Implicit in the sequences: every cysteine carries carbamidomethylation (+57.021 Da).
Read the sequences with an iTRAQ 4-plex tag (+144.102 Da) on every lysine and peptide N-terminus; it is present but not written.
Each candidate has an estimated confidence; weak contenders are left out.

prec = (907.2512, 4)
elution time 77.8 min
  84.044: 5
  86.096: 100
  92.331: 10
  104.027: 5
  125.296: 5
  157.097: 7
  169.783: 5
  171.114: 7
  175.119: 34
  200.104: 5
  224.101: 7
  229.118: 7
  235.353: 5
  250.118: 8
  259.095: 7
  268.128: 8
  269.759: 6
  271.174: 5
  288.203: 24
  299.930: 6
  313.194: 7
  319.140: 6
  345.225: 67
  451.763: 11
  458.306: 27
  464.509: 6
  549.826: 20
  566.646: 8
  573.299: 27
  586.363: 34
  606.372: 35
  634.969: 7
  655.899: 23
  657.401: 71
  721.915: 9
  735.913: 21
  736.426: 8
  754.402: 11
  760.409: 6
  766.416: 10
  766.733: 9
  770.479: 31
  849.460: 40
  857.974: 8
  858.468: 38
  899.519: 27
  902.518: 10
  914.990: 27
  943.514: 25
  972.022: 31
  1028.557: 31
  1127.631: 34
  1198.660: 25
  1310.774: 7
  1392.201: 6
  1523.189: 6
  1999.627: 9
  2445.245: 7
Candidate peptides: {"AELDGKPVIVCSTGIGGPSTSIAVEELAQLGIR": 0.99}
Chemical formula: C152[13C]6H269N41[15N]2O51S | Theoretical neutral mass: 3624.9640 Da | Order not fixed by the main ion series: A1-D4, G5-K6, P7-V8, S12-G14, P18-I22
Ion assignments:
84.044,Imm-E-H2O
86.096,Imm-L/I
171.114,internal-GI
175.119,y1
200.104,internal-AQ
229.118,internal-LD
271.174,y2-NH3
288.203,y2
345.225,y3
451.763,b6++
458.306,y4
549.826,b8++
573.299,b4
586.363,y5
606.372,b9++
655.899,b10++
657.401,y6
735.913,b11++
770.479,y7
849.460,b14-H2O++
858.468,b14++
899.519,y8
902.518,b6
914.990,b15++
943.514,b16++
972.022,b17++
1028.557,y9
1127.631,y10
1198.660,y11
1310.774,b10

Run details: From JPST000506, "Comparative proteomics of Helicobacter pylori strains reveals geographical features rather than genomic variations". Experimental condition: organism: Helicobacter pylori. Cleavage enzyme: trypsin.